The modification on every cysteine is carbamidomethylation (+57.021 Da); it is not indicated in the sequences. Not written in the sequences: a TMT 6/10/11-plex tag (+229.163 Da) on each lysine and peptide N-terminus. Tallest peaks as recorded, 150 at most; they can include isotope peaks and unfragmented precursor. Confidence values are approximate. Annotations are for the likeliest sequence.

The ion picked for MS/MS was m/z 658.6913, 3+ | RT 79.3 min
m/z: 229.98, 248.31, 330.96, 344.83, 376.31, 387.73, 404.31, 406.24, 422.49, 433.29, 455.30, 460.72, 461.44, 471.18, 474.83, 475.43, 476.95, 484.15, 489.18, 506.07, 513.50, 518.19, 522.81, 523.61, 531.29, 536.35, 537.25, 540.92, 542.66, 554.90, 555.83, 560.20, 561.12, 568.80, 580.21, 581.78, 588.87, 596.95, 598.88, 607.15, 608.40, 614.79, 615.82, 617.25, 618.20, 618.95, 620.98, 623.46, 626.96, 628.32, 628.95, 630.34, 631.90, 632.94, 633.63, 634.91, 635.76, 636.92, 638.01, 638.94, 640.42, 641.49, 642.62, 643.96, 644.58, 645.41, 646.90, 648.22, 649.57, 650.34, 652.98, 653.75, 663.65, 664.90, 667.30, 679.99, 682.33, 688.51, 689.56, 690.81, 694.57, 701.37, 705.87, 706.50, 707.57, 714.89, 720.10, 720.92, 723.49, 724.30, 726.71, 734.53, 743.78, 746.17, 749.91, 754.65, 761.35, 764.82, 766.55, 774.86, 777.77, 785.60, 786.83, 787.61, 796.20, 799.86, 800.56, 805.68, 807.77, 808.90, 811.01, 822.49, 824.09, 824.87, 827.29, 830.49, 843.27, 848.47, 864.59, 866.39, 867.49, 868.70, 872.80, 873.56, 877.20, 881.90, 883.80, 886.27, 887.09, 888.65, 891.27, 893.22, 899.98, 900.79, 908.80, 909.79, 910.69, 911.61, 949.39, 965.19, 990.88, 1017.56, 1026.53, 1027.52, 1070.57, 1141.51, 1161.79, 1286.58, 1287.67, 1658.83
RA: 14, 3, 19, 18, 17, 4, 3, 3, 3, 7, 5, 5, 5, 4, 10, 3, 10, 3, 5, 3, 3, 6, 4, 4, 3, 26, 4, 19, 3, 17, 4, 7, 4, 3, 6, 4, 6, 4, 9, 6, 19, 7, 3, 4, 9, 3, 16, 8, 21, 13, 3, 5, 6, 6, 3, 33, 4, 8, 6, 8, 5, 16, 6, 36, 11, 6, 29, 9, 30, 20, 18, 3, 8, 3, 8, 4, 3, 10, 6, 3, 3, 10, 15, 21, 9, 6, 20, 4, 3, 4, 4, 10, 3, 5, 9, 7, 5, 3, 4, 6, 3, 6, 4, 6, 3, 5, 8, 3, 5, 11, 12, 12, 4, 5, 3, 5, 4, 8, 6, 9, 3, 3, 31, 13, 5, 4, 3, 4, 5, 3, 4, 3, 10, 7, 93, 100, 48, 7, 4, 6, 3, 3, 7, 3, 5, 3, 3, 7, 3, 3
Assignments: 376.31 y1 | 536.35 y2 | 649.57 y3 | 706.50 y4 | 866.39 y5 | 1026.53 y6 | 1286.58 y8 | 643.96 y8^2+ | 822.49 y9^2+ | 688.51 b2 | 344.83 b2^2+ | 785.60 b3 | 474.83 b4^2+ | 554.90 b5^2+ | 634.91 b6^2+ | 720.10 b8^2+ | 652.98 precursor-H2O^3+ | 537.25 y2 isotope | 707.57 y4 isotope | 867.49 y5 isotope | 1027.52 y6 isotope | 1287.67 y8 isotope
Peptide matches:
#1 TKPYCCGLCK	99%
Formula: C77[13C]12H147N18[15N]3O22S3
Monoisotopic mass: 1973.0505 Da
Matched intensity: 23%
Bonds covered: 9 of 9
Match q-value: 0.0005
Protein match: Activity-dependent neuroprotector homeobox protein 2 (ADNP2, Q6IQ32)
Protein's organism: Homo sapiens
Observed mass: 1973.052 Da
Order not shown by the fragments: none

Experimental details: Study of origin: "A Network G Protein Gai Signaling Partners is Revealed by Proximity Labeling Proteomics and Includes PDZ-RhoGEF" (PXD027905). In terms of species, the sample is from Homo sapiens. Enzymatic digestion was performed using trypsin. The measurements used Orbitrap Fusion as the mass spectrometer and CID for fragmentation. Fragment m/z values are accurate only to about 0.5.